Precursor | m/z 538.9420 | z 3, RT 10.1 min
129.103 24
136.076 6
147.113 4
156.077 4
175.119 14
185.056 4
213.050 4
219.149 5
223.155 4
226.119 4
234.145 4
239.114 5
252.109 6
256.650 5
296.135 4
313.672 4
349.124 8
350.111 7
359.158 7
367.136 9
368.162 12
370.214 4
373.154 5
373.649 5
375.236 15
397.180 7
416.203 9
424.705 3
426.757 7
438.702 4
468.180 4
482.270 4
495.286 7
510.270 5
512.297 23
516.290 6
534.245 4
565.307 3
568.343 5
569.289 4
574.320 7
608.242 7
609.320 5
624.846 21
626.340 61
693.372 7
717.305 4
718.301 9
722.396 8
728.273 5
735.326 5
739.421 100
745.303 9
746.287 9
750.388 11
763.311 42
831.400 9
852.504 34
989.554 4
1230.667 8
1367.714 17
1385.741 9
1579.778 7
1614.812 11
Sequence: N(+0.98)NHTGTHILNHSLR
Probability: 75%
Next best: NN(+0.98)HTGTHILNHSLR 20%
The doubt is over which residue is modified.
Source protein: Alanine--tRNA ligase (ALA1, A0A8S8ZG11); Protein positions: 740-753; Observed mass: 1613.804 Da
Ions assigned for the leading candidate:
175.119 → y1
375.236 → y3
512.297 → y4
256.650 → y4++
626.340 → y5
313.672 → y5++
739.421 → y6
370.214 → y6++
852.504 → y7
426.757 → y7++
989.554 → y8
495.286 → y8++
574.320 → y10++
624.846 → y11++
1385.741 → y12
693.372 → y12++
750.388 → y13++
367.136 → b3
468.180 → b4
763.311 → b7
438.702 → b8++
722.396 → y6-NH3
1230.667 → y11-H2O
213.050 → b2-NH3
349.124 → b3-H2O
350.111 → b3-NH3
608.242 → b6-H2O
745.303 → b7-H2O
746.287 → b7-NH3
373.154 → b7-H2O++
373.649 → b7-NH3++
1614.812 → precursor
239.114 → int. HT
252.109 → int. NH
296.135 → int. HTG
397.180 → int. HTGT

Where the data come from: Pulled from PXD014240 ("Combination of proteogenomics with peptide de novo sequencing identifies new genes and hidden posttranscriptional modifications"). Sample from Sordaria macrospora. Experimental condition: strain: R19027 (wild type); genotype: wild type; genome: PRJNA391581; material: mycelium; time: 7 days; medium: BMM liquid medium; method: trypsin digestion, pH 8. The protein sample was treated with trypsin for digestion.